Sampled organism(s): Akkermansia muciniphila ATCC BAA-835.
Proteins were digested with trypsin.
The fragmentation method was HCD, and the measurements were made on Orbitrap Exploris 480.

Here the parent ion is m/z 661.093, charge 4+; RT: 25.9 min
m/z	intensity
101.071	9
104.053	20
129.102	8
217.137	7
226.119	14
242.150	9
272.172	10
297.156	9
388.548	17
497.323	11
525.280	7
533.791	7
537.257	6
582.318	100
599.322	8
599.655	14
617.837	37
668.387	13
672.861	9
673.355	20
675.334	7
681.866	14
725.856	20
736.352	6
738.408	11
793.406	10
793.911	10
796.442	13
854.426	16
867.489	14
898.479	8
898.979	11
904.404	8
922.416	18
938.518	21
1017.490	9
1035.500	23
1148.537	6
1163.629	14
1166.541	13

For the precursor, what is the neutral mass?
2640.343 Da [(m/z − 1.00728) × 4].

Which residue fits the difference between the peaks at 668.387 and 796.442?
That is a gap of 128.055, so it matches glutamine (Q) (residue mass 128.059).

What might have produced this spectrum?
EAVSKDYEIMLQAPQAAQGNPKPR
How sure: almost certain

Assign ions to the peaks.
101.07 -> imm. Q, 104.05 -> imm. M, 226.12 -> internal PQ, 242.15 -> internal LQ, 272.17 -> y2, 297.16 -> internal QAP, 388.55 -> y11^3, 497.32 -> y4, 525.28 -> y10-NH3^2, 533.79 -> y10^2, 582.32 -> y11^2, 617.84 -> y12^2, 668.39 -> y6, 673.36 -> y13-NH3^2, 681.87 -> y13^2, 738.41 -> y14^2, 796.44 -> y7, 904.40 -> b8-H2O, 922.42 -> b8, 938.52 -> y9, 1017.49 -> b9-H2O, 1035.50 -> b9, 1148.54 -> b10-H2O, 1163.63 -> y11, 1166.54 -> b10

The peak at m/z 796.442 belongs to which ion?
m/z 796.442 = y7; the last 7 residues (QGNPKPR), charge 1+.